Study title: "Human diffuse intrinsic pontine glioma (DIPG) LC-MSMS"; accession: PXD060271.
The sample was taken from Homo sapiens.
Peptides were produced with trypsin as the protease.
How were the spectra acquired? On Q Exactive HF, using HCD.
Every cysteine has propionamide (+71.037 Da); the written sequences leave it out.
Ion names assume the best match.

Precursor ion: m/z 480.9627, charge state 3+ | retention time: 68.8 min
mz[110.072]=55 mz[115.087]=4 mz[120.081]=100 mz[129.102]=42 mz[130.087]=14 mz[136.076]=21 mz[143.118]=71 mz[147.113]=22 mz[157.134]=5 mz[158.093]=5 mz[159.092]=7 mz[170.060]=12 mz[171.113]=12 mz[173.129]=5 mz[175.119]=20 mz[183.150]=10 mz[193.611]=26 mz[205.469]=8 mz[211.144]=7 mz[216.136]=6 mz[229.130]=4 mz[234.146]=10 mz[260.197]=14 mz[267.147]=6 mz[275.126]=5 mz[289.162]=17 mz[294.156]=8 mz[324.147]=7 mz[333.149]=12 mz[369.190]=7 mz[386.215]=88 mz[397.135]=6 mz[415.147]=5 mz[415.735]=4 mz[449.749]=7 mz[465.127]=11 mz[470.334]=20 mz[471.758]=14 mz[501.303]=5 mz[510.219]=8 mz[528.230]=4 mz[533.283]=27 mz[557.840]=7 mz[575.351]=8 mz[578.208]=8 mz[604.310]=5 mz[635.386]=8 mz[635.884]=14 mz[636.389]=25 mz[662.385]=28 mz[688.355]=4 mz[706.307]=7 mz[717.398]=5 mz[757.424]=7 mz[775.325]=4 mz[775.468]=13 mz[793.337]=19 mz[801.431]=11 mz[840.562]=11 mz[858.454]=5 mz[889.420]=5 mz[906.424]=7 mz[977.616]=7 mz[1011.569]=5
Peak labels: y1 +K 147.113 | y2 +L 260.197 | y4 +PI 470.334 | y8 840.562 | y9 +H 977.616 | y10^2 +H 557.840 | y12^2 +GV 635.884 | b2 +GL 171.113 | b7 688.355 | b9 +GI 858.454 | y1-H2O 129.102 | y1-NH3 130.087 | a2 143.118 | internal-GVH 294.156 | imm H 110.072
Proposed peptides: {"GLGVHHSGILPILK": "high, 99%"}
Monoisotopic mass: 1439.8613 Da
Precursor error: +3.5 ppm
Explained intensity: 32%
Bond coverage: 9 of 13
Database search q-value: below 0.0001
Protein: Superkiller complex protein 2 (SKIC2, Q15477)
Position in protein: 631-644
Protein's organism: Homo sapiens
Precursor neutral mass: 1439.866 Da
Stretches of unproven order: G1-L2, G3-V4, G8-I9, P11-I12